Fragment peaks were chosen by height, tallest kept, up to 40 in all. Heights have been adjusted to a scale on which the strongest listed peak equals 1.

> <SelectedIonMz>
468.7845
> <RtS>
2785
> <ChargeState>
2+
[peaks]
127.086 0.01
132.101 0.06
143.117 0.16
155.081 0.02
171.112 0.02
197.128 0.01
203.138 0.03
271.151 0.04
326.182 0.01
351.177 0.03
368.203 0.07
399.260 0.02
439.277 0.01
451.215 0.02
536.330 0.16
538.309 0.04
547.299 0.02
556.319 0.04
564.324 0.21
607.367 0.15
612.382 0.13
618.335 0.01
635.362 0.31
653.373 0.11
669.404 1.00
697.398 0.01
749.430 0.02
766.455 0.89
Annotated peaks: y1 +L 132.101, y2 +A 203.138, y4 +PV 399.260, y6 +GR 612.382, y7 +G 669.404, y8 +P 766.455, b2 +GL 171.112, b6 538.309, b7 +P 635.362, y8-NH3 749.430, b7-NH3 618.335, a2 143.117, a7 607.367, internal-PG-CO 127.086, internal-PG 155.081, internal-PV 197.128, internal-GGR 271.151, internal-PGGR 368.203, internal-PGGRPV 564.324
Candidate: GLPGGRPVAL
Chance of being right: 99%
Molecular formula: C42H73N13O11
Explained intensity: 89%
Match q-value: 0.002
Taxon: Homo sapiens
Order taken from the database: G1-L2, G5-R6

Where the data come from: The biological material was derived from Homo sapiens. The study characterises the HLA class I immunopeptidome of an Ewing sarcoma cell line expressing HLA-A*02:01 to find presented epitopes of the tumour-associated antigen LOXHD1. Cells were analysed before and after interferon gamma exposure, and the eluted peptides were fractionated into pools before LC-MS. Sample details: run type: fraction series; strain: SK-N-MC expressing HLA-A*02:01; material: cells; health: Ewing sarcoma; treatment: untreated; extract: HLA class I peptides (bb7.2 immunoprecipitation); fraction: 8. Note that the peptides were measured with no protease digestion. Spectrometer: Orbitrap Fusion.